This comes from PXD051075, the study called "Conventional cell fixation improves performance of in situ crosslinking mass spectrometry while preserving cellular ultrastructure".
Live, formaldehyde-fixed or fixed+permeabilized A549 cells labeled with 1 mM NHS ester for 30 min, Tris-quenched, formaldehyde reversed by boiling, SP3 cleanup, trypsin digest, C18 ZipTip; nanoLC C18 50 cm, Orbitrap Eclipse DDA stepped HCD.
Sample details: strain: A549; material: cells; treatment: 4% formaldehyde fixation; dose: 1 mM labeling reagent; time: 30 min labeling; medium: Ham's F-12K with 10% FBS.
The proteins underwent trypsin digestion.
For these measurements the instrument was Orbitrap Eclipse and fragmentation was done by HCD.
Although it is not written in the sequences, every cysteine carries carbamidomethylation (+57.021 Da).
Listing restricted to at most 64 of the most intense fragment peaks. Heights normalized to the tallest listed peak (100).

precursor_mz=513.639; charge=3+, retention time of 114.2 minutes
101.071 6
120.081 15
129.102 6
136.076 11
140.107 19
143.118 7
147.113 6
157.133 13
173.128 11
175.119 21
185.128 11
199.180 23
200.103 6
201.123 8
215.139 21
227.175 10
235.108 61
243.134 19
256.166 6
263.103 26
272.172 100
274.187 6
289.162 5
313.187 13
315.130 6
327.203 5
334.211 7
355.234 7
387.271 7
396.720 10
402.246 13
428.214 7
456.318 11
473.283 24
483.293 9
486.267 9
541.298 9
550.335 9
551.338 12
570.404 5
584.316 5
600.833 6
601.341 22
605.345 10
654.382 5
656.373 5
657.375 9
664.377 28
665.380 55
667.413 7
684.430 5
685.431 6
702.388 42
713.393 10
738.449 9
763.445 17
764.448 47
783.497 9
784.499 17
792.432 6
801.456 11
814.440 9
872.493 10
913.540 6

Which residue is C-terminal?
Arginine, i.e. R.

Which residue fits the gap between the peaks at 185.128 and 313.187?
That is a gap of 128.059, so it matches glutamine (Q) (residue mass 128.059).

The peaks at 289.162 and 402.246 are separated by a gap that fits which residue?
The gap comes to 113.084. The residue that fits is leucine or isoleucine (L/I), residue mass 113.084.

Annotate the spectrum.
175.119 y1 +R
289.162 y2 +N
402.246 y3 +L
473.283 y4 +A
601.341 y5 +Q
702.388 y6 +T
801.456 y7 +V
872.493 y8 +A
185.128 b2 +LA
313.187 b3 +Q
483.293 b5 +VA
667.413 b6 +K[Propionyl]
334.211 b6++
738.449 b7 +A
584.316 y5-NH3
605.345 y11-NH3++
157.133 a2
327.203 int. AK[Propionyl]A
355.234 int. VAK[Propionyl]
101.071 imm. Q

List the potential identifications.
  LAQVAK[Propionyl]AVTQALNR 90%